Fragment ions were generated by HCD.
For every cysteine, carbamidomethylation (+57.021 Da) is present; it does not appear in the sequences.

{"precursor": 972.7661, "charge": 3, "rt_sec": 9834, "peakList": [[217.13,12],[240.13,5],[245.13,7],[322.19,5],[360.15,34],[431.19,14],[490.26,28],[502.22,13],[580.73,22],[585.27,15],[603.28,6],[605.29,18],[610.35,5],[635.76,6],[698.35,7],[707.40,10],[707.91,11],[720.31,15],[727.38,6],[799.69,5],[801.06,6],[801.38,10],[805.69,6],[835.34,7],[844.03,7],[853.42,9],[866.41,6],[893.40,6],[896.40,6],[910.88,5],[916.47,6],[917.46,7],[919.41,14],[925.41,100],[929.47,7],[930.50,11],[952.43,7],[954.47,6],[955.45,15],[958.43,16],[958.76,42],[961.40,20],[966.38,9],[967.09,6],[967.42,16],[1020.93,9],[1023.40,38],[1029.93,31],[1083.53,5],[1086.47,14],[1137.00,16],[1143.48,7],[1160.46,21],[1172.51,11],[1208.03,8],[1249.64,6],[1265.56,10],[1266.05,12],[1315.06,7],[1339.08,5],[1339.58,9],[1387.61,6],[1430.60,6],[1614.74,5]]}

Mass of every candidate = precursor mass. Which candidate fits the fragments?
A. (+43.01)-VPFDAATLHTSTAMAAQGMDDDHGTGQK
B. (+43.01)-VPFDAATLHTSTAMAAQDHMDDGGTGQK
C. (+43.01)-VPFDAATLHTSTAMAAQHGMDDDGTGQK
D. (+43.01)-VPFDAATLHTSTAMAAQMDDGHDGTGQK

It's C: (+43.01)-VPFDAATLHTSTAMAAQHGMDDDGTGQK. b and y ion matches: 16 for A, 16 for B, 21 for C and 17 for D.

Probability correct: 99%
Peak annotations: 490.26 [y5], 605.29 [y6 +D], 720.31 [y7 +D], 835.34 [y8 +D], 966.38 [y9 +M], 1023.40 [y10 +G], 1160.46 [y11 +H], 580.73 [y11 2+], 1430.60 [y14 +AAQ], 910.88 [y18 2+], 961.40 [y19 2+ +T], 1029.93 [y20 2+ +H], 1086.47 [y21 2+ +L], 1137.00 [y22 2+ +T], 1172.51 [y23 2+ +A], 1208.03 [y24 2+ +A], 1265.56 [y25 2+ +D], 844.03 [y25 3+], 1339.08 [y26 2+ +F], 1387.61 [y27 2+ +P], 925.41 [y27 3+], 240.13 [b2 +(+43.01)-VP], 502.22 [b4 +FD], 635.76 [y12-H2O 2+], 1020.93 [y20-H2O 2+], 967.09 [prec-NH3 3+], 217.13 [int(PF-CO)], 245.13 [int(PF)], 360.15 [int(PFD)], 431.19 [int(PFDA)], 603.28 [int(PFDAAT)], 967.42 [prec-NH3 3+ isotope], 1339.58 [y26 2+ isotope]